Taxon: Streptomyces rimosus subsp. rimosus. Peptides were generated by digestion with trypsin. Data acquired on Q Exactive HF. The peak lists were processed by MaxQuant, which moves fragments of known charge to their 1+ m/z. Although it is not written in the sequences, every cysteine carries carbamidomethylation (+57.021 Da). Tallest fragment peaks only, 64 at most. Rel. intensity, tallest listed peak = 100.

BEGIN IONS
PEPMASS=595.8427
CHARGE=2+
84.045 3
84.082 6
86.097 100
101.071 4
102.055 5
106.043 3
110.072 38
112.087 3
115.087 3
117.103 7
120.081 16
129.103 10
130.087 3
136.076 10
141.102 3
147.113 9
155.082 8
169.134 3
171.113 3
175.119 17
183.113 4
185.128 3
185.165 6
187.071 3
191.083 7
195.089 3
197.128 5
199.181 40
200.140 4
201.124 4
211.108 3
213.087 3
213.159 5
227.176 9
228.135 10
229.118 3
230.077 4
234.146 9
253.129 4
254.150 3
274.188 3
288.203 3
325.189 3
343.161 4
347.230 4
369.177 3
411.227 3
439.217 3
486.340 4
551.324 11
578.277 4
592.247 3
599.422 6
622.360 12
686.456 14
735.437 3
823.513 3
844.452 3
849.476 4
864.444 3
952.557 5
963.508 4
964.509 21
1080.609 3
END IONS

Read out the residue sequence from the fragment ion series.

The 2+ precursor ion, m/z 595.8427, has neutral mass 1189.671 Da.

For the y series, read from the C-terminus and start from water plus a proton (19.018):
y1 147.113: +128.095 = K
y2 234.146: +87.033 = S
y3 347.230: +113.084 = L/I
y5 551.324: +204.094 = perhaps F + G (order unknown)
y6 622.360: +71.036 = A
y7 735.437: +113.077 = L/I
y8 849.476: +114.039 = N
y9 964.509: +115.033 = D
Subtract the last y ion from the whole peptide (MH+): 226.17 = perhaps L/I + L/I

Series: b; read from: N-terminus; start: a proton (1.007):
b2 227.176: +226.169 = perhaps L/I + L/I
b 844.452: +617.276 = a gap (residues unknown)
Whole peptide (MH+, less water) minus the last b ion: 328.22 = a gap (residues unknown)

These singly charged ions give only part of the sequence: <226.169>DNLA<204.094>LSK. L = Leu or Ile.

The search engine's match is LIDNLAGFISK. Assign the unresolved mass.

LI accounts for the 226.169 gap (calc. 226.168).
GF accounts for the 204.094 gap (calc. 204.090).
Peptide mass: 1189.671 Da (calculated).

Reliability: confident
Marked peaks:
imm K-NH3: 84.082
imm L/I: 86.097
imm F: 120.081
y1-H2O: 129.103
y1-NH3: 130.087
y1: 147.113
internal IS-H2O: 183.113
internal LA: 185.128
a2: 199.181
internal NL-CO: 200.140
internal IS: 201.124
b2: 227.176
internal NL: 228.135
internal ID: 229.118
internal DN: 230.077
y2: 234.146
internal IDN: 343.161
y3: 347.230
b4-NH3: 439.217
y5: 551.324
y6: 622.360
y7: 735.437
b8: 844.452
y8: 849.476
y9: 964.509